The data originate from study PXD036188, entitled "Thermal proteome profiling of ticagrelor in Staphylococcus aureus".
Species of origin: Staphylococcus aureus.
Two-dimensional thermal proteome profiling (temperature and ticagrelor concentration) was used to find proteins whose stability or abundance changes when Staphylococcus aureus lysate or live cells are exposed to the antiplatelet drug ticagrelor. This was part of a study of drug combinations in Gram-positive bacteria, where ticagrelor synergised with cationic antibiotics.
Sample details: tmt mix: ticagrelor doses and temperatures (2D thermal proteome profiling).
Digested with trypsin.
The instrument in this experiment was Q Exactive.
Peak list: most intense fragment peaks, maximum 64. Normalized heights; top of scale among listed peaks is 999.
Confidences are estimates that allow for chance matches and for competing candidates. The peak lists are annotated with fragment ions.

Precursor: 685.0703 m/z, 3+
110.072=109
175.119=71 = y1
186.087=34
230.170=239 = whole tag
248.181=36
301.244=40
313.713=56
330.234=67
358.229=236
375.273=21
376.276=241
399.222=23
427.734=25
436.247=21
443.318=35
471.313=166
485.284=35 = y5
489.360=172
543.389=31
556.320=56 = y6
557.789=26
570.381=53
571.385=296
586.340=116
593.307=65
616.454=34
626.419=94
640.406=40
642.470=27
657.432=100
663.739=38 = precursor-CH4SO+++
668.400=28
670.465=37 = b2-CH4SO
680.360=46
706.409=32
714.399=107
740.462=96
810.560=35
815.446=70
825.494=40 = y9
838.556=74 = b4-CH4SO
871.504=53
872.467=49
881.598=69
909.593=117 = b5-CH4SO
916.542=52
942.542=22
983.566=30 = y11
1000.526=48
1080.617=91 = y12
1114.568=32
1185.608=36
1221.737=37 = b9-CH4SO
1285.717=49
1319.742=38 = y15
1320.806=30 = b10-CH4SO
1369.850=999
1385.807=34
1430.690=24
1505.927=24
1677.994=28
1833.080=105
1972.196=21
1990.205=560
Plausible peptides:
#1 [TMT6plex]-M[Oxidation]K[TMT6plex]PAAPGTGVIAGGPVR (good)
Mods: a TMT 6/10/11-plex tag on the N-terminus, oxidation on M1 and a TMT 6/10/11-plex tag on K2
Formula: C85[13C]8H159N23[15N]2O24S
Error: -1.4 ppm
Share of listed intensity explained: 16%
Cleavages seen: 7 of 16
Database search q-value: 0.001
From protein: Small ribosomal subunit protein uS5 (rpsE, P66578)
Position in protein: 96-112
Order not fixed by the main ion series: M1-K2, P3-A5, G7-T8, G9-I11, G13-V16